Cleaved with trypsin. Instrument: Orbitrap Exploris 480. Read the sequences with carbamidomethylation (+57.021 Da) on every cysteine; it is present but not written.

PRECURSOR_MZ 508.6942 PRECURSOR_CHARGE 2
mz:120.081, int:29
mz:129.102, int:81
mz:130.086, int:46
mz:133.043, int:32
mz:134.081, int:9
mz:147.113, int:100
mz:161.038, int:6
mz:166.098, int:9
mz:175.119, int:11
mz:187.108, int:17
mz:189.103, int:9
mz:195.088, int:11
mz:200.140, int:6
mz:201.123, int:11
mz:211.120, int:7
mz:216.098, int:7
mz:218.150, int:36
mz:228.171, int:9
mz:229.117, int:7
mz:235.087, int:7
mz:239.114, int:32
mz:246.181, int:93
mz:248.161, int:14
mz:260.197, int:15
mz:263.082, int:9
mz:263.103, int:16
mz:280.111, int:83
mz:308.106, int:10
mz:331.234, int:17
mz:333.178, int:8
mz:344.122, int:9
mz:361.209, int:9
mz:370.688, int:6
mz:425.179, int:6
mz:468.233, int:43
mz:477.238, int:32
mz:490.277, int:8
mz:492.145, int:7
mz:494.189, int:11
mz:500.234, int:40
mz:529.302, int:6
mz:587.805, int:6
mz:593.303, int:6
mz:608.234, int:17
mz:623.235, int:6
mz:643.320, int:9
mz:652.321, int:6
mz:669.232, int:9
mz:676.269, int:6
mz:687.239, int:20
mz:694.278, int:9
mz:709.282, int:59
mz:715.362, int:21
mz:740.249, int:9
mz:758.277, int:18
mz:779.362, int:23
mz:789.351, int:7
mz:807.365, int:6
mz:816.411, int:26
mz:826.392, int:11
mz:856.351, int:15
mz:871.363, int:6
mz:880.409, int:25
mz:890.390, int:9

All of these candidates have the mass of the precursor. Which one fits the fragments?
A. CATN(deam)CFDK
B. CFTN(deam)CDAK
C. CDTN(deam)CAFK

The answer is B. b and y ions that find a matching peak: 2 for A, 7 for B and 3 for C.

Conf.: probable, 95%
Labelled peaks:
120.08,F immonium
129.10,y1-18
130.09,y1-17
133.04,a1
147.11,y1
200.14,y2-18
201.12,y2-17
218.15,y2
280.11,a2
308.11,b2
333.18,y3
608.23,y5
709.28,y6
856.35,y7